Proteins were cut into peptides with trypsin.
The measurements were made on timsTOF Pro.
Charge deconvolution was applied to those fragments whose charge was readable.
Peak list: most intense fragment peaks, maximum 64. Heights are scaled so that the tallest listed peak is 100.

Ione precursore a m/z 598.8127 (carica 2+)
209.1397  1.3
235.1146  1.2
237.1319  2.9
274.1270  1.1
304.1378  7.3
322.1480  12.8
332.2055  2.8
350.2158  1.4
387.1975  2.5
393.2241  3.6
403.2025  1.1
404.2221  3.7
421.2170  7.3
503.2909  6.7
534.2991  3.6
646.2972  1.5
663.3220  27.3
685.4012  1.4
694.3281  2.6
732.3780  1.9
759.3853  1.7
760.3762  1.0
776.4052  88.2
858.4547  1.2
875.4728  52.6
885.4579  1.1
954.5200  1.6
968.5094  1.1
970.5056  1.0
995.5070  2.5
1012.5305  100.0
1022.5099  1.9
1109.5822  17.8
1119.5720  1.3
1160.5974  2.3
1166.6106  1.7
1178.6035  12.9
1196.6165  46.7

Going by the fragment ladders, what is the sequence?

The precursor's neutral mass is 1195.611 Da, given m/z 598.8127 and charge 2+.

Reading from the C-terminal end, the y series starts at water plus a proton (19.018):
y(n) 404.2221: +385.2043 = a stretch of undetermined residues
y(n) 503.2909: +99.0688 = V
y(n) 663.3220: +160.0311 = C(+57.02)
y(n) 776.4052: +113.0832 = L/I
y(n) 875.4728: +99.0676 = V
y(n) 1012.5305: +137.0577 = H
y(n) 1109.5822: +97.0517 = P
How far from the last y ion to MH+? 87.04 = S

Beginning at a proton (1.007), read the b ions from the N-terminus:
b(n) 322.1480: +321.1407 = a stretch of undetermined residues
b(n) 421.2170: +99.0690 = V
b(n) 534.2991: +113.0821 = L/I
b(n) 694.3281: +160.0290 = C(+57.02)
b(n) 1022.5099: +328.1818 = a stretch of undetermined residues
What is left from the last b ion to MH+ less water: 156.10 = R

Between the cleavages of b 1022.5099 and y 404.2221, by the precursor mass: 229.11 = a gap that may be Q + T (this step gives no order)

From these steps alone: SPHVLC[Carbamidomethyl]V[229.11]R. I and L are not distinguished.

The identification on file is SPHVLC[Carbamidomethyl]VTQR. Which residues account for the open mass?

229.11 = TQ (calculated 229.106)
Its calculated mass is 1195.613 Da, and the precursor gives 1195.611.

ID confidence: high, 99%
Identified fragments:
internal-HV-CO: 209.1397
internal-HV: 237.1319
b(3)-H2O: 304.1378
b(3): 322.1480
internal-HVL: 350.2158
y(3)-NH3: 387.1975
a(4): 393.2241
b(4)-H2O: 403.2025
y(3): 404.2221
b(4): 421.2170
y(4): 503.2909
b(5): 534.2991
y(5)-NH3: 646.2972
y(5): 663.3220
b(6): 694.3281
y(6)-NH3: 759.3853
y(6): 776.4052
y(7)-NH3: 858.4547
y(7): 875.4728
y(8)-NH3: 995.5070
y(8): 1012.5305
b(9): 1022.5099
y(9): 1109.5822
precursor: 1196.6165